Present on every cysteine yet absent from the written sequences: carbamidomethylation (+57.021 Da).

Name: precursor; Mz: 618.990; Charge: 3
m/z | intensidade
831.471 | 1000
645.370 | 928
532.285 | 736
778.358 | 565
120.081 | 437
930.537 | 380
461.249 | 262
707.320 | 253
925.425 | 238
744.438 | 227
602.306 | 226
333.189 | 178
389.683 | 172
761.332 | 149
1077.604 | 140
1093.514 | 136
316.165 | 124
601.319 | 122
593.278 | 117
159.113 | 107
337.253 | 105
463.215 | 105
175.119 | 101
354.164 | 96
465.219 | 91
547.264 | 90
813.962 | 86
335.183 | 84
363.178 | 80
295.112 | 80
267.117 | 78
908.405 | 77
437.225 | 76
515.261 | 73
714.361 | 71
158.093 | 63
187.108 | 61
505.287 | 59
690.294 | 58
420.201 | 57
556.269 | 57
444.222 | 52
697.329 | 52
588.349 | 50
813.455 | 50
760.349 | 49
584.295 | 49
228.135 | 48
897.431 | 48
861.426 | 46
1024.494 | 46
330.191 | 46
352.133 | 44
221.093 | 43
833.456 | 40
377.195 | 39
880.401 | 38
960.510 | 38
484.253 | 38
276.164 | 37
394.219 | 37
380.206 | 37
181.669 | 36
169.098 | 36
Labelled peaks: 175.12 = y1 +R, 276.16 = y2 +T, 333.19 = y3 +G, 461.25 = y4 +Q, 532.29 = y5 +A, 645.37 = y6 +L, 744.44 = y7 +V, 831.47 = y8 +S, 930.54 = y9 +V, 1077.60 = y10 +F, 295.11 = b2 +M[Oxidation]F, 352.13 = b3 +G, 465.22 = b4 +I, 593.28 = b5 +Q, 707.32 = b6 +N, 778.36 = b7 +A, 925.43 = b8 +F, 1024.49 = b9 +V, 158.09 = y1-NH3, 316.17 = y3-NH3, 444.22 = y4-NH3, 515.26 = y5-NH3, 813.46 = y8-H2O, 690.29 = b6-NH3, 714.36 = b7-CH4SO, 760.35 = b7-H2O, 761.33 = b7-NH3, 861.43 = b8-CH4SO, 908.41 = b8-NH3, 1093.51 = b10-H2O, 267.12 = a2, 437.23 = a4, 897.43 = a8, 159.11 = int. VS-CO, 169.10 = int. VS-H2O, 187.11 = int. VS, 120.08 = immonium F
Leading candidate: M[Oxidation]FGIQNAFVSVLAQGTR, secure
Calculated mass: 1853.9458 Da; Intensity explained: 79%; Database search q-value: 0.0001; Protein match: Probable fatty oxidation protein FadB (fadB, O53872); Species: Mycobacterium tuberculosis; Precursor neutral mass: 1853.948 Da

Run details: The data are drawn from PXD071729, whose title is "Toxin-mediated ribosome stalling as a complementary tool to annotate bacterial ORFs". Organism(s): Mycobacterium tuberculosis H37Rv. The peptides come from proteins digested with trypsin. Instrument = Orbitrap Eclipse.